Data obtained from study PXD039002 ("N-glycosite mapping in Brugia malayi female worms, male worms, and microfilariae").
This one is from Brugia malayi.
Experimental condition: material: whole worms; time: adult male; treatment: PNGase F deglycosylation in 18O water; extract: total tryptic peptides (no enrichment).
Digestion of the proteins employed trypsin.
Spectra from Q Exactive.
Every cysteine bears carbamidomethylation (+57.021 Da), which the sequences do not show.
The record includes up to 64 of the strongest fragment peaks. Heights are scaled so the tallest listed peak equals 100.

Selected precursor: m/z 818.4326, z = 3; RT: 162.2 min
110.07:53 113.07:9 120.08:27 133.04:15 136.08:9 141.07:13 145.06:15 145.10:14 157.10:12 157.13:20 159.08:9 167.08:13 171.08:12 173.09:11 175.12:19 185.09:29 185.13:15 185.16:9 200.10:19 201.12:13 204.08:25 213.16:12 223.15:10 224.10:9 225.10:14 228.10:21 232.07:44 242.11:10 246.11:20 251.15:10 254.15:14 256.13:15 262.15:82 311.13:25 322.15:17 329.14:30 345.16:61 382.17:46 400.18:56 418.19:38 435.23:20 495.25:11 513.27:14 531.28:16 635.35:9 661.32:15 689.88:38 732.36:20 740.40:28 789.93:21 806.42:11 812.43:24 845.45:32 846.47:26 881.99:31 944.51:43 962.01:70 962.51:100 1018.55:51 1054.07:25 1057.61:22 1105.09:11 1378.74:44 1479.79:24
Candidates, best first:
#1 SGTTAICAIVTPSHIVLANLGDSR | 99%
Modified residues: only the fixed ones; Elemental formula: C104H177N31O35S; Precursor mass error: +0.6 ppm; Protein match: BMA-PPM-1 (bma-ppm-1.a, A0A1U7F423); Protein's organism: Brugia malayi; Measured neutral mass: 2452.276 Da
Assignments: y(1) 175.12; y(2) 262.15; y(6) 661.32; y(7) 732.36; y(8) 845.45; y(9) 944.51; y(13) 1378.74; y(13) 2+ 689.88; y(14) 1479.79; y(14) 2+ 740.40; y(15) 2+ 789.93; y(16) 2+ 846.47; y(17) 2+ 881.99; y(18) 2+ 962.01; y(19) 2+ 1018.55; y(20) 2+ 1054.07; b(2) 145.06; b(3) 246.11; b(5) 418.19; b(6) 531.28; b(3)-H2O 228.10; b(4)-H2O 329.14; b(5)-H2O 400.18; b(6)-H2O 513.27; p-H2O 3+ 812.43; GT-H2O internal 141.07; TA-CO internal 145.10; PS-CO internal 157.10; AI-CO internal 157.13; GT internal 159.08; PS-H2O internal 167.08; TA internal 173.09; PS internal 185.09; AI internal 185.13; IV-CO internal 185.16; VT internal 201.12; CA-CO internal 204.08; IV internal 213.16; HI-CO internal 223.15; SH internal 225.10; CA internal 232.07; HI internal 251.15; PSH internal 322.15; AIC internal 345.16; PSHI internal 435.23; H immonium 110.07; C(cam) immonium 133.04; y(18) 2+ M+1 962.51